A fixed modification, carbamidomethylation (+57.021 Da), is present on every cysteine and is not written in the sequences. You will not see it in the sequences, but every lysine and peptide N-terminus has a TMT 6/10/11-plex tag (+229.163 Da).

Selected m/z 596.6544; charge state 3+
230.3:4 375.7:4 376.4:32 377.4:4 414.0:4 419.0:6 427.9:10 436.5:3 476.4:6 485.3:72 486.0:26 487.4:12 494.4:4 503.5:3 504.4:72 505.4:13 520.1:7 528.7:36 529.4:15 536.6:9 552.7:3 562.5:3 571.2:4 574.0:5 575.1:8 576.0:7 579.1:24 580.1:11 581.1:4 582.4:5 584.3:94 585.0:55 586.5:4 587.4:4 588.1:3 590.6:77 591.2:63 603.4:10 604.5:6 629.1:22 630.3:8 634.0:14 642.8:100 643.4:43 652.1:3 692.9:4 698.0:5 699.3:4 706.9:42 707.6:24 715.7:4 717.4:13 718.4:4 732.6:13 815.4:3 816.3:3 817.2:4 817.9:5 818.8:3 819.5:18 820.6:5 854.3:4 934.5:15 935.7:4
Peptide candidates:
1. ELSASHDSEVQK (0.99)
Modified residues: only the fixed ones
Calculated mass: 1786.9467 Da
Mass error: -3.0 ppm
Matched intensity: 54%
Bonds covered: 8 of 11
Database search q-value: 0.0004
From protein: Mitochondria-eating protein (SPATA18, A0A671YB77)
Residues: 114-125
Order not shown by the fragments: E1-A4
Fragment matches: b10^2 = 642.8 | b9-18^2 = 584.3 | b7^2 = 485.3 | y2 = 504.4 | b11^2 = 706.9 | b8^2 = 528.7 | y1 = 376.4 | y5 = 819.5 | y6 = 934.5 | b10-18^2 = 634.0 | b5 = 717.4 | y4 = 732.6 | y2 M+1 = 505.4 | y2-17 = 487.4 | b6^2 = 427.9 | y3 = 603.4 | y7^2 = 536.6 | b4 = 630.3 | y5 M+1 = 820.6 | b5 M+1 = 718.4 | y1 M+1 = 377.4

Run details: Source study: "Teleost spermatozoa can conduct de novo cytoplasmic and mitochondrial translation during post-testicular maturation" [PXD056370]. Organism of origin: Sparus aurata. Protein cleavage by trypsin. MS/MS fragmentation: CID. The fragment scans are low resolution (about ±0.5 m/z).